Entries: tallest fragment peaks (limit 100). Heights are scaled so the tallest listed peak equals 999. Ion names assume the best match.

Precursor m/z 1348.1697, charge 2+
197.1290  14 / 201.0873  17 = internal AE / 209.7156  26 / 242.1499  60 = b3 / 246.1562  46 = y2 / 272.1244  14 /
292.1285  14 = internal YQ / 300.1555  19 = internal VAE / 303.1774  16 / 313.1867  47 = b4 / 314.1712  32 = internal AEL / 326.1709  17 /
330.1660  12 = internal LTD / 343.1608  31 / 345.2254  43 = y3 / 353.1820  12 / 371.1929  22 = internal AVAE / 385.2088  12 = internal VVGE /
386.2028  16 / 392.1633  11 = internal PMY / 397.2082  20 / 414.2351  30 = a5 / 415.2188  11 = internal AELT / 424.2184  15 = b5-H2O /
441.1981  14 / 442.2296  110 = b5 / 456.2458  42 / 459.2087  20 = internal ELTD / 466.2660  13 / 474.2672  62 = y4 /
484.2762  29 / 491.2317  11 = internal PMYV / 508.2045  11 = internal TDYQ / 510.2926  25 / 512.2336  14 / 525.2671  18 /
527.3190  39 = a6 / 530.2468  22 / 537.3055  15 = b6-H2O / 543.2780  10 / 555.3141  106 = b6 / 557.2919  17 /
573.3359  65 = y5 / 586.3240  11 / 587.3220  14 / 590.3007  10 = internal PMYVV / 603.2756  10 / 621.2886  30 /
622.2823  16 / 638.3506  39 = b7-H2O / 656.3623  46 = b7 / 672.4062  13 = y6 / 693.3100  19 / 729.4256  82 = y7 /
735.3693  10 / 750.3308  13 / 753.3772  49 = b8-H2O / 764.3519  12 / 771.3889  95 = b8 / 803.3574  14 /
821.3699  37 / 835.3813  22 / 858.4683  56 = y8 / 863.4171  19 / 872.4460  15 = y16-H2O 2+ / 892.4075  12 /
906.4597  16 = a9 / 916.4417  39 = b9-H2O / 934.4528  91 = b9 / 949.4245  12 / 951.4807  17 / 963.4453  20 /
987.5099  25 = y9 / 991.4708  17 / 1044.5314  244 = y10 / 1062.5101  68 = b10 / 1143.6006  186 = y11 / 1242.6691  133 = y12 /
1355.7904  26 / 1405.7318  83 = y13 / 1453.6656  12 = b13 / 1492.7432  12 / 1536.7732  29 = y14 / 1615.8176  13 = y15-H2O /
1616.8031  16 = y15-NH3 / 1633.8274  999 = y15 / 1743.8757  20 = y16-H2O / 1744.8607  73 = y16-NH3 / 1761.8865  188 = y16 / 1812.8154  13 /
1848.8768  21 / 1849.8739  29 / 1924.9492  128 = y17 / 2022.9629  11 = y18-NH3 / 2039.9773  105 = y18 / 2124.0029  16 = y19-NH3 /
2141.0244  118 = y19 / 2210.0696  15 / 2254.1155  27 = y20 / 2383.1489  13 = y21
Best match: AAVAELTDYQPMYVVGEEGVVEVAR
Probability correct: 0.99
PTMs: none | Molecular formula: C119H187N29O40S | Calculated monoisotopic mass: 2694.3211 Da | Precursor mass error: +1.4 ppm | Backbone bonds with an ion: 21 of 24 | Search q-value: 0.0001 | Source protein: 1-deoxy-D-xylulose 5-phosphate reductoisomerase (dxr, Q55663) | Residues: 68-92 | Organism: Synechocystis sp. | Neutral mass: 2694.325 Da | Order not shown by the fragments: A1-V3, A24-R25

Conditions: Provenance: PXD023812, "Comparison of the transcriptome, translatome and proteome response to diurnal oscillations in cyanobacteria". Origin (species): Synechocystis sp. PCC 6803 substr. GT-I. The sample: strain: PCC 6803 substrain GT-I; material: cells; medium: BG-11; setting: turbidostat photobioreactor, artificial day-night light regime, 7% CO2. The protease here was trypsin. Recorded with HCD fragmentation (instrument: Q Exactive HF).